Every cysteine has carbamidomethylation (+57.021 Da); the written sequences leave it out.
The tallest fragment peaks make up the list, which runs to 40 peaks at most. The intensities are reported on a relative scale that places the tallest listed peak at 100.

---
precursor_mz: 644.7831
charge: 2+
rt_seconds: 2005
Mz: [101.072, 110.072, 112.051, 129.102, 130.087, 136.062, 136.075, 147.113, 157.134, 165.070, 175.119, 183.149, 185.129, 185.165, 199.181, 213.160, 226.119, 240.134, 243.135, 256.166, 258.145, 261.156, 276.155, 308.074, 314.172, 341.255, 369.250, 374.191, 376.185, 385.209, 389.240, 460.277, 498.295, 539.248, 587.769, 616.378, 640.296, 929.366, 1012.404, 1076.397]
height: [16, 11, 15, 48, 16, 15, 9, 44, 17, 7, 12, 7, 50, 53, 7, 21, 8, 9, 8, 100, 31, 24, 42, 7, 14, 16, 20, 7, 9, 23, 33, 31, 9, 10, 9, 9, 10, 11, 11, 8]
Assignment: LVM[Oxidation]CETYDNK (prob. 99%)
Calculated monoisotopic mass: 1287.5475 Da
Explained intensity: 34%
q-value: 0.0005
Taxon: Caenorhabditis elegans
Neutral mass: 1287.552 Da
Ions assigned:
ion	m/z
y1-H2O	129.102
y1-NH3	130.087
imm. Y	136.075
y1	147.113
a2	185.165
b2	213.160
y2	261.156
y3	376.185
y4	539.248
y5	640.296
y7	929.366
y8-CH4SO	1012.404
y8	1076.397

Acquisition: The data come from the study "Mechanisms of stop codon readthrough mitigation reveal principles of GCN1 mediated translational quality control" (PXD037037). Species listed for the study: Caenorhabditis elegans and Homo sapiens. The protease used was trypsin. How were the spectra acquired? On Q Exactive HF, using HCD.